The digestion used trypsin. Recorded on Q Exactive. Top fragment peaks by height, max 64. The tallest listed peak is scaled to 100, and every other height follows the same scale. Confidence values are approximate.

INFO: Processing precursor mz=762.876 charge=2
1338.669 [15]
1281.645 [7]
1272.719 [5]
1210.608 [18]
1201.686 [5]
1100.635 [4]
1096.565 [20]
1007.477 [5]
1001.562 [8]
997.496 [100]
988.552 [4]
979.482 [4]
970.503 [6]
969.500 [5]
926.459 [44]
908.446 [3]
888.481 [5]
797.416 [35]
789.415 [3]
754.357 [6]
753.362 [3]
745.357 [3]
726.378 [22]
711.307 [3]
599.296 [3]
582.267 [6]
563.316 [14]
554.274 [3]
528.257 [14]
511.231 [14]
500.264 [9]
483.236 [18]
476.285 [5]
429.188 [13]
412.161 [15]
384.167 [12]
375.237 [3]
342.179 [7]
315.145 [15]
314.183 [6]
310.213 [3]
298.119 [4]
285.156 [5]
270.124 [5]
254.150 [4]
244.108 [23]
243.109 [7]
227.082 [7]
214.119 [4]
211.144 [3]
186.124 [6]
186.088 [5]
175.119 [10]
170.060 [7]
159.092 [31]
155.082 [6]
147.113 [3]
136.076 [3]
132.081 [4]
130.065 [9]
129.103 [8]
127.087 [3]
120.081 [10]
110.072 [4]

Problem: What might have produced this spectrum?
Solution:
#1 WGANVAEAYSTSLR: 99%

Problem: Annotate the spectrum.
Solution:
  175.119 y1
  375.237 y3
  476.285 y4
  563.316 y5
  726.378 y6
  797.416 y7
  926.459 y8
  997.496 y9
  1096.565 y10
  1210.608 y11
  1281.645 y12
  1338.669 y13
  244.108 b2
  315.145 b3
  429.188 b4
  528.257 b5
  599.296 b6
  908.446 y8-H2O
  979.482 y9-H2O
  412.161 b4-NH3
  511.231 b5-NH3
  582.267 b6-NH3
  711.307 b7-NH3
  500.264 a5
  754.357 precursor-NH3++
  186.088 internal AN
  186.124 internal NV-CO
  214.119 internal NV
  243.109 internal GAN
  285.156 internal ANV
  342.179 internal GANV
  136.076 imm(Y)
  159.092 imm(W)
Likely also present: GPVATVLVQEGTLNK, 2+, precursor 763.43. Ions: y1 147.113, b2 155.082, b3 254.150, y7 789.415, y8 888.481, y9 1001.562, y10 1100.635, y11 1201.686, y12 1272.719